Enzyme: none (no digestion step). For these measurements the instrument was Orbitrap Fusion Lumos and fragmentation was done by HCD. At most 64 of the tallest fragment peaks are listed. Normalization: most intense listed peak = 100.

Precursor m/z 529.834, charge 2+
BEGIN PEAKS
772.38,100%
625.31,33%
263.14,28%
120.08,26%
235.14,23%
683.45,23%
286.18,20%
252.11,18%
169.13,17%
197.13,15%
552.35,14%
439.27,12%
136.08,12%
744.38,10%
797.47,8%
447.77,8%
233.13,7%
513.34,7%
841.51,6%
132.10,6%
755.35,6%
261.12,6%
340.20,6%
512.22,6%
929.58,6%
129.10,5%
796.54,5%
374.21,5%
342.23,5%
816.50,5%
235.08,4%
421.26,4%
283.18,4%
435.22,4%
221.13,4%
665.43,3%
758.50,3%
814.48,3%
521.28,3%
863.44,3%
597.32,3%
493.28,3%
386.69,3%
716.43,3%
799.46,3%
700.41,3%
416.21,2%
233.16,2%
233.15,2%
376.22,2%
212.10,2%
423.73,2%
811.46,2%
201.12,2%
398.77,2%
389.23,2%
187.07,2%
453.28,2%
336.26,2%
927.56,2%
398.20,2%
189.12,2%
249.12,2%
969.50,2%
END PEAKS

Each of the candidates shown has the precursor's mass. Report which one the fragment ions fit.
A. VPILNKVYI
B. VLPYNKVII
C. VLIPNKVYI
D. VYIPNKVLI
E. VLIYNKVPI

D, which is VYIPNKVLI. Matched b and y ions per candidate: 4 for A, 3 for B, 3 for C, 9 for D and 2 for E.

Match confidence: 0.98
Marked peaks:
m/z 132.10: y1
m/z 683.45: y6
m/z 342.23: y6++
m/z 796.54: y7
m/z 398.77: y7++
m/z 263.14: b2
m/z 376.22: b3
m/z 814.48: b7
m/z 927.56: b8
m/z 235.14: a2
m/z 340.20: internal PNK
m/z 374.21: internal YIP
m/z 439.27: internal PNKV
m/z 453.28: internal IPNK
m/z 552.35: internal PNKVL
m/z 136.08: Imm-Y